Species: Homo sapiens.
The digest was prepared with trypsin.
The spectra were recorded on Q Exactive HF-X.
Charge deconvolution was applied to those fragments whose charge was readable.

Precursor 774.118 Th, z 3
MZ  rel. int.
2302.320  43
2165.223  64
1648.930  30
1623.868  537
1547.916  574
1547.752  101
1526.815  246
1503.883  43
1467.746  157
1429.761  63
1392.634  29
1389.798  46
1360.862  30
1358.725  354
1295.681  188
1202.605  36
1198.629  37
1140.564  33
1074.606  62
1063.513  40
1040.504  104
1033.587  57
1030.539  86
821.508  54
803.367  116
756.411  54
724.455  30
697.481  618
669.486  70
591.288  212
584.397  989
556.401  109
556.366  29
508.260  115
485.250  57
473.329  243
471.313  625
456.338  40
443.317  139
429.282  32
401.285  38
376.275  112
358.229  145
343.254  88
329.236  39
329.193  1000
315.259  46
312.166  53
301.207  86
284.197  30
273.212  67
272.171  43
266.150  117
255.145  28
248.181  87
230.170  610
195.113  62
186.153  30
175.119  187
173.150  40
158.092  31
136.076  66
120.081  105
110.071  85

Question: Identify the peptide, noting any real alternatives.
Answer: (+229.16)-AGLIIPPAPTK(+229.16)PDFDGPR
Confidence in the match: 0.99
Competing matches: nothing close

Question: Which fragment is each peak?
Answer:
mz,ion
175.119,y1 +R
272.171,y2 +P
329.193,y3 +G
591.288,y5 +FD
803.367,y7 +PD
1358.725,y10 +PTK(+229.16)
1429.761,y11 +A
1526.815,y12 +P
1623.868,y13 +P
301.207,b1 +(+229.16)-A
358.229,b2 +G
471.313,b3 +L
584.397,b4 +I
697.481,b5 +I
158.092,y1-NH3
255.145,y2-NH3
312.166,y3-NH3
273.212,a1
443.317,a3
556.401,a4
669.486,a5
195.113,int PP
266.150,int PPA
284.197,int GLI
556.366,int PTK(+229.16)
724.455,int PAPTK(+229.16)
821.508,int PPAPTK(+229.16)
120.081,imm(F)
230.170,cleaved tag

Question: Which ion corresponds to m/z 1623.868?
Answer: Identity of m/z 1623.868: y13 - the last 13 residues (PPAPTKPDFDGPR), charge 1+.